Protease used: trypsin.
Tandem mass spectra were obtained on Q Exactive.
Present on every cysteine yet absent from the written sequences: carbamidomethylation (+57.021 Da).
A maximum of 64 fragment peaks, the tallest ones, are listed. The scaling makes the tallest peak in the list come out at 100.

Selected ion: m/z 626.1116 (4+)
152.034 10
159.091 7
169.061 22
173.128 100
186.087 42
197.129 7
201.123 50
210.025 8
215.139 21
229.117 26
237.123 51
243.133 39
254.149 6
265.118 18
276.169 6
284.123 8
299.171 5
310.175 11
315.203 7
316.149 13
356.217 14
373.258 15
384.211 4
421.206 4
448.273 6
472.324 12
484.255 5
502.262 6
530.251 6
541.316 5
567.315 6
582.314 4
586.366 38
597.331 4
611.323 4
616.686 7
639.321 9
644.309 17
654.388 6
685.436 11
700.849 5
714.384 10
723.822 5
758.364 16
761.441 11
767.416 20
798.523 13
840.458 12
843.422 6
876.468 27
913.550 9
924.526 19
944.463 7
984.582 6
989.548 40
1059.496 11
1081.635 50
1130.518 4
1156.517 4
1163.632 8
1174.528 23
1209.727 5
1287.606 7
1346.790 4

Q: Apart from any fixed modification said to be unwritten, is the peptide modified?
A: No modifications to list.

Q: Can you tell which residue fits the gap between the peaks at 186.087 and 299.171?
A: Observed difference: 113.084. Matching residue: leucine or isoleucine (L/I). Residue mass: 113.084.

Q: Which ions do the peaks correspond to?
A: y10 (1081.635); b2 (186.087); y5 (586.366); b2-NH3 (169.061); int(PFKEHK) (767.416); y16^2 (924.526); y3 (373.258); int(IEI) (356.217); y7 (798.523); y4 (472.324); y6 (685.436); int(PFKEH) (639.321); y8 (913.550); int(PAD) (284.123); y16^3 (616.686); y9 (984.582); y8-H2O^2 (448.273); b6 (654.388); y11 (1209.727); y10^2 (541.316); b3 (299.171); y12 (1346.790)

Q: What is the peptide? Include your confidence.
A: GQIEILPFKEHKPADLVNVVVR, 99%

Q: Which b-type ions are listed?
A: b2, b3 and b6.

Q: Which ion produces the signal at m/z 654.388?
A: m/z 654.388 is identified as b6, representing the first 6 residues (GQIEIL), charge 1+.

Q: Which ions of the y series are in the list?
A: y3, y4, y5, y6, y7, y8, y9, y10, y11, y12 and y16.